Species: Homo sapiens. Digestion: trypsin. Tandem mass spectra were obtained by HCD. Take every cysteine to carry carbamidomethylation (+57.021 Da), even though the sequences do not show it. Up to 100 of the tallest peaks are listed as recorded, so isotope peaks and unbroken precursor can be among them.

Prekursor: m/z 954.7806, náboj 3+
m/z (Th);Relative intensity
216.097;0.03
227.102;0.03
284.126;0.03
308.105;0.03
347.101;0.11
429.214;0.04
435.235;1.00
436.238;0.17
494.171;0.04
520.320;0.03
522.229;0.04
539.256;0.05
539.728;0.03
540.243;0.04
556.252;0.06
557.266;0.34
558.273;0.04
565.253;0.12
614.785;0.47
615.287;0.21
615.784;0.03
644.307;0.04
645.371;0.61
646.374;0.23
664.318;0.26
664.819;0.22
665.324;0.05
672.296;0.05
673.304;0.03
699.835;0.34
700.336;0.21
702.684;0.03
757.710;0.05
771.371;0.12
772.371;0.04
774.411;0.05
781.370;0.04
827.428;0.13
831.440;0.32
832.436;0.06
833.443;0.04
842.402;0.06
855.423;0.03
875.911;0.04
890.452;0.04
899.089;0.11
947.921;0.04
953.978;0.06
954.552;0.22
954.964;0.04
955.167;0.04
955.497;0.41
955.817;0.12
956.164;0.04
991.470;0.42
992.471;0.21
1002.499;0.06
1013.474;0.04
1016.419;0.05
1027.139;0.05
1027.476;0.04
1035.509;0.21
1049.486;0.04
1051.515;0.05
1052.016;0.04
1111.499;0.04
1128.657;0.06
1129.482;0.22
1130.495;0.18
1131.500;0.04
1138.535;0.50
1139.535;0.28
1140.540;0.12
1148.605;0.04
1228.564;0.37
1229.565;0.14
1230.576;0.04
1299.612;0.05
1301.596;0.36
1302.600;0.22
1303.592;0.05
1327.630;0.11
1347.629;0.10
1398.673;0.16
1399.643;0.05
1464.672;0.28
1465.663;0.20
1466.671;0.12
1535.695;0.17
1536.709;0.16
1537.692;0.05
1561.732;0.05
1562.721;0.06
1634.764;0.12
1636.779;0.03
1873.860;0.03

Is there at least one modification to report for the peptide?
No, none to report.

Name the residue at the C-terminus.
R, that is, arginine.

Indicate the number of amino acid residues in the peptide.
It has 26 residues.

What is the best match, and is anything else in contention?
VGGGSAQPCDSIVVAYYFCGEPIPYR
Match probability: 0.99
Alternative assignments: none

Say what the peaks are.
435.235 is y3, 645.371 is y5, 774.411 is y6, 831.440 is y7, 991.470 is y8, 1138.535 is y9, 1301.596 is y10, 1464.672 is y11, 1535.695 is y12, 1634.764 is y13, 429.214 is b6, 557.266 is b7, 1016.419 is b11, 1129.482 is b12, 1228.564 is b13, 1327.630 is b14, 1398.673 is b15, 1561.732 is b16, 539.256 is b7-18, 540.243 is b7-17, 1111.499 is b12-18, 216.097 is int GSA, 227.102 is int EP, 284.126 is int GEP, 308.105 is int FC, 347.101 is int CGE, 494.171 is int FCGE, 436.238 is y3 iso1, 558.273 is b7 iso1, 646.374 is y5 iso1, 832.436 is y7 iso1, 833.443 is y7 iso2, 992.471 is y8 iso1, 1139.535 is y9 iso1, 1140.540 is y9 iso2, 1229.565 is b13 iso1, 1230.576 is b13 iso2, 1302.600 is y10 iso1, 1465.663 is y11 iso1, 1466.671 is y11 iso2, 1536.709 is y12 iso1

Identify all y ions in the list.
y3, y5, y6, y7, y8, y9, y10, y11, y12 and y13.

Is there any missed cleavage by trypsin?
None present.